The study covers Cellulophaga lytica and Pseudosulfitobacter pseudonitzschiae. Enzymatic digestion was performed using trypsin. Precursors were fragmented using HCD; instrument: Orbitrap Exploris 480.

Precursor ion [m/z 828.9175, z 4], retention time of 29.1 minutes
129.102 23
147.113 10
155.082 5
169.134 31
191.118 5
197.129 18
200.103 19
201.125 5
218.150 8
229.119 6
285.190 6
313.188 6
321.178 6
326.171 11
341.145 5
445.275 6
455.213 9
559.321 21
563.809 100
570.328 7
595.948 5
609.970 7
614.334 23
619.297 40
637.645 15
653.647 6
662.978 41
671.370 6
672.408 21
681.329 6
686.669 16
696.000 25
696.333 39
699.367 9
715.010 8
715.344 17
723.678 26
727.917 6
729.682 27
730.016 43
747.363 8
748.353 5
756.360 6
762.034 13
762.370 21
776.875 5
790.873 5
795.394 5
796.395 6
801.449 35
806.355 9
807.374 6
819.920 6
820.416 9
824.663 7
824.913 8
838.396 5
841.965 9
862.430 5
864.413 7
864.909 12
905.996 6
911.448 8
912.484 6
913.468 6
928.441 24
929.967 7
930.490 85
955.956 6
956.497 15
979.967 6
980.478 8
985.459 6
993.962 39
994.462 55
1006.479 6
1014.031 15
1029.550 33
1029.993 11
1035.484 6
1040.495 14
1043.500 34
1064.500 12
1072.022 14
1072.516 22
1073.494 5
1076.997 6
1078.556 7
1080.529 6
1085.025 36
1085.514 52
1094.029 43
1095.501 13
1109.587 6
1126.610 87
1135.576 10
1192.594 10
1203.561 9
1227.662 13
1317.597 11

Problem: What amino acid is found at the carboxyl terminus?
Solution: It is lysine (K).

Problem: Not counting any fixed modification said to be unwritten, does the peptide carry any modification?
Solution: No, none.

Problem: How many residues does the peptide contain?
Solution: Number of residues: 30.

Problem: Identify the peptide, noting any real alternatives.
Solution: GAALKEEYSDKHNHFGAMVTPVEEINNLAK
Assignment confidence: secure

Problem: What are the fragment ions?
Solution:
- 563.809: y10^2+
- 1126.610: y10
- 930.490: y8
- 994.462: b18^2+ isotope
- 1085.514: b20-NH3^2+
- 730.016: b20^3+ isotope
- 1094.029: b20^2+
- 662.978: b18^3+
- 619.297: b17^3+
- 993.962: b18^2+
- 696.333: b19^3+ isotope
- 1085.025: b20-H2O^2+
- 801.449: y7
- 1043.500: b19^2+
- 1029.550: y9
- 169.134: PV-CO internal
- 729.682: b20^3+
- 696.000: b19^3+
- 928.441: b17^2+
- 614.334: y11^2+
- 129.102: y1-H2O
- 762.370: b21^3+ isotope
- 559.321: y5
- 672.408: y6
- 200.103: b3
- 197.129: PV internal
- 762.034: b21^3+
- 1227.662: y11
- 864.909: b15^2+ isotope
- 1064.500: b10
- 326.171: PVE internal
- 147.113: y1
- 1192.594: b11
- 699.367: b7
- 455.213: PVEE internal
- 218.150: y2
- 824.913: precursor-NH3^4+ isotope
- 864.413: b15^2+
- 824.663: precursor-NH3^4+
- 570.328: b6
- 313.188: b4
- 671.370: a7
- 913.468: y8-NH3
- 912.484: y8-H2O
- 1109.587: y10-NH3
- 229.119: VE internal
- 445.275: y4
- 201.125: y2-NH3
- 790.873: b14^2+
- 862.430: b8